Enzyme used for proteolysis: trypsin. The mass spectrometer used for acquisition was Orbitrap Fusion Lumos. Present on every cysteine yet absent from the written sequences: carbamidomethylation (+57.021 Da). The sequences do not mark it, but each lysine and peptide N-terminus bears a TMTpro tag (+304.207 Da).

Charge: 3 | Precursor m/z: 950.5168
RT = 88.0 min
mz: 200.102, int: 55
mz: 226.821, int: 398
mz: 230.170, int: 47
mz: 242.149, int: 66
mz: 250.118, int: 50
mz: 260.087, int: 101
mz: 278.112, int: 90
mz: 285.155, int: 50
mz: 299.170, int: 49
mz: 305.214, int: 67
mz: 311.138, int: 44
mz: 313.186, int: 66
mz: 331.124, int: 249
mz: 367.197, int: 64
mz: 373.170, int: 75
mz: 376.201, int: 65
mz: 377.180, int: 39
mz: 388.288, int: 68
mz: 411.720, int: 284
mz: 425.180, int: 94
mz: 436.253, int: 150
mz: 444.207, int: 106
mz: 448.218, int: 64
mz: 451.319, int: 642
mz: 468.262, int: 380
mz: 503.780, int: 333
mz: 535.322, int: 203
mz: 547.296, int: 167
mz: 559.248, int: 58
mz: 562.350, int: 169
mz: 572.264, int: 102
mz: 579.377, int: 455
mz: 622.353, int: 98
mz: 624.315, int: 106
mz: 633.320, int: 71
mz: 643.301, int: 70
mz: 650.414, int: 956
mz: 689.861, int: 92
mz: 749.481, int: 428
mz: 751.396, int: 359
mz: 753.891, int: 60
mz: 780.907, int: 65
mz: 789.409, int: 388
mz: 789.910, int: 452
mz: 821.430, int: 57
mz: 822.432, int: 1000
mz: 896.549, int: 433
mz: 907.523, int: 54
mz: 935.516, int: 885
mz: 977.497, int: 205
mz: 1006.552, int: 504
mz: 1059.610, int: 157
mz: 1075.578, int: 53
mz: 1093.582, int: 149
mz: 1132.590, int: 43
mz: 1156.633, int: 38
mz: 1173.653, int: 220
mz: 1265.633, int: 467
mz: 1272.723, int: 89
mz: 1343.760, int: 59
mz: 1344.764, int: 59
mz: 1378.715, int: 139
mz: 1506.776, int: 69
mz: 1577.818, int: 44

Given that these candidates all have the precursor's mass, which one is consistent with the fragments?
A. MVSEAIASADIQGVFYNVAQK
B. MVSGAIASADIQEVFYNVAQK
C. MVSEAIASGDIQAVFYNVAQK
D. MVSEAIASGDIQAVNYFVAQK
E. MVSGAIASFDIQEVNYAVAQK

Answer: D (MVSEAIASGDIQAVNYFVAQK). b and y ions matched in the spectrum: 15 for A, 10 for B, 19 for C, 21 for D and 7 for E.

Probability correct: 0.99
Labelled peaks: 822.432: b5, 650.414: y3, 935.516: b6, 451.319: y1, 1006.552: b7, 1265.633: b10, 579.377: y2, 896.549: y5, 749.481: y4, 751.396: b4, 331.124: internal-ASGD, 1173.653: y7, 535.322: b2, 562.350: y2-NH3, 1059.610: y6, 436.253: b1, 1093.582: b8, 1378.715: b11, 260.087: internal-SGD, 622.353: b3, 425.180: internal-NYF, 278.112: internal-NY, 1272.723: y8, 373.170: internal-SGDI, 1506.776: b12, 305.214: cleaved tag, 242.149: internal-IQ, 313.186: internal-IQA, 448.218: internal-AVNY, 1343.760: y9, 1344.764: y9 isotope, 200.102: internal-QA, 907.523: a6, 1075.578: b8-H2O, 250.118: internal-NY-CO, 285.155: internal-AVN, 299.170: internal-QAV, 1577.818: b13, 311.138: internal-YF, 1132.590: b9-H2O, 377.180: internal-VNY, 1156.633: y7-NH3